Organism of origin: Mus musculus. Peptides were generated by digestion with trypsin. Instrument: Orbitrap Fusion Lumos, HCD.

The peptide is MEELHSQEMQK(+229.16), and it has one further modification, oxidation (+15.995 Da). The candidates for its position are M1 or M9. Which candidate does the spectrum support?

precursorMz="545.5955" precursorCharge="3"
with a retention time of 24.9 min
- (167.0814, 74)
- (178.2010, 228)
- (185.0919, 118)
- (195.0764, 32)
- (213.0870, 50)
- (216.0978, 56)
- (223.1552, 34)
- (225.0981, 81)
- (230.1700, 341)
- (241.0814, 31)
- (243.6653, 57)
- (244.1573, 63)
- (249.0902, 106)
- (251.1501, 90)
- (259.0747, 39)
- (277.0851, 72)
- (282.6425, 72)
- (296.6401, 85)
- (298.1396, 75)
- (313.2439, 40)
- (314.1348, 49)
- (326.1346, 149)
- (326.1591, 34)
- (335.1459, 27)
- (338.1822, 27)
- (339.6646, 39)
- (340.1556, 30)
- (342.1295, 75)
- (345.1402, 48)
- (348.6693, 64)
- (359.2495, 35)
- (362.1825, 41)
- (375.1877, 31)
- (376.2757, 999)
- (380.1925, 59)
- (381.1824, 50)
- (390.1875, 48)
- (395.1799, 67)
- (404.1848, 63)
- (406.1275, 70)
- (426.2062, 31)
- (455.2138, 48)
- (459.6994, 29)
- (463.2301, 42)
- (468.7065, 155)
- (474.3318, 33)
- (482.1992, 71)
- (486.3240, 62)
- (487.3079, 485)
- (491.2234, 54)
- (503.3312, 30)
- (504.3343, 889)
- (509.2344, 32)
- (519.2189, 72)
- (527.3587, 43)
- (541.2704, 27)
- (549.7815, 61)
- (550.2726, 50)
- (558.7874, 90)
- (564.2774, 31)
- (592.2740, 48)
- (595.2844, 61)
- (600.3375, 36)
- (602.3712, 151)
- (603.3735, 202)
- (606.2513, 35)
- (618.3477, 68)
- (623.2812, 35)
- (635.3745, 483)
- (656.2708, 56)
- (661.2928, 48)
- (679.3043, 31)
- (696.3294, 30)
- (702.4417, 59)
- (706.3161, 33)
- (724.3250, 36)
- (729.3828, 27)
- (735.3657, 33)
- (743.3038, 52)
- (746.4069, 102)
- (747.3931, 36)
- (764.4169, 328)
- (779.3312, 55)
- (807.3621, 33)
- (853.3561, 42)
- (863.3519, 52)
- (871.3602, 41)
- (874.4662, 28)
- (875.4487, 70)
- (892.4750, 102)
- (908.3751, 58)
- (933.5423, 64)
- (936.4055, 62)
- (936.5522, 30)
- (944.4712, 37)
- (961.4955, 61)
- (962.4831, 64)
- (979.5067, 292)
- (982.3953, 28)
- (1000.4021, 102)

The peptide is M(+15.99)EELHSQEMQK(+229.16); the site is M1. Supporting ion data: y3 at 635.3745, y4 at 764.4169 and y6 at 979.5067. Fit: M1, not M9.

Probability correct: 0.99
Peak labels: {"376.2757": "y1", "504.3343": "y2", "635.3745": "y3", "764.4169": "y4", "892.4750": "y5", "979.5067": "y6", "558.7874": "y7++", "277.0851": "b2", "406.1275": "b3", "656.2708": "b5", "743.3038": "b6", "871.3602": "b7", "1000.4021": "b8", "359.2495": "y1-NH3", "486.3240": "y2-H2O", "487.3079": "y2-NH3", "244.1573": "y2-NH3++", "618.3477": "y3-NH3", "746.4069": "y4-H2O", "747.3931": "y4-NH3", "874.4662": "y5-H2O", "875.4487": "y5-NH3", "961.4955": "y6-H2O", "962.4831": "y6-NH3", "549.7815": "y7-H2O++", "550.2726": "y7-NH3++", "735.3657": "y10-H2O++", "213.0870": "b2-CH4SO", "259.0747": "b2-H2O", "342.1295": "b3-CH4SO", "455.2138": "b4-CH4SO", "592.2740": "b5-CH4SO", "679.3043": "b6-CH4SO", "807.3621": "b7-CH4SO", "853.3561": "b7-H2O", "936.4055": "b8-CH4SO", "982.3953": "b8-H2O", "249.0902": "a2", "216.0978": "SQ internal", "223.1552": "LH-CO internal", "225.0981": "HS internal", "251.1501": "LH internal", "338.1822": "LHS internal", "345.1402": "SQE internal", "362.1825": "ELH-H2O internal", "380.1925": "ELH internal", "482.1992": "HSQE internal", "509.2344": "EELH internal", "230.1700": "whole tag"}